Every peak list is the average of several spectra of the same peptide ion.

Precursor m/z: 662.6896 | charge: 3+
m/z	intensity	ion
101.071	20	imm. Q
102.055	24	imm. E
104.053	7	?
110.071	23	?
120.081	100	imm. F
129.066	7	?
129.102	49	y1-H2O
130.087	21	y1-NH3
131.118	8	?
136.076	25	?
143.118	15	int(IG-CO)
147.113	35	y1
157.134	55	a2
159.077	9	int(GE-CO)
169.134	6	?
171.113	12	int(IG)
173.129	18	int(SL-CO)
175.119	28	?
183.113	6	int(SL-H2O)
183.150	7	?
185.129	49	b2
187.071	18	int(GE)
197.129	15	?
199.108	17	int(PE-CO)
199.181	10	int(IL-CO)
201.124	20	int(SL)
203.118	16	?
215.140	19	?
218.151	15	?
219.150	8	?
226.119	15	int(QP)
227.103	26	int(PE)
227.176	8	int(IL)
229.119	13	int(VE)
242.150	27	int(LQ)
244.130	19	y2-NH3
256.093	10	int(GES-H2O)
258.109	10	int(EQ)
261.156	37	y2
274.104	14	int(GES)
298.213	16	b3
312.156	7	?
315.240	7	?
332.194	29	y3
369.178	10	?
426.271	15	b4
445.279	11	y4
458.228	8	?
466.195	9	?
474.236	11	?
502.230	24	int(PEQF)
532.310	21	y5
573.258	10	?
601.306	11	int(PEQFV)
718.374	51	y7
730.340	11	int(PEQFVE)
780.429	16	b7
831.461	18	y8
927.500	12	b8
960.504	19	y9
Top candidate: AILQPEQFVEIGESLANK
How sure: 99%
Mods: none; Cleavages seen: 13 of 17; Taxon: Escherichia coli; Residues the ladder does not order: A1-I2, P5-Q7, G12-E13

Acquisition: The analysed material came from Escherichia coli. The experiment used HCD for fragmentation.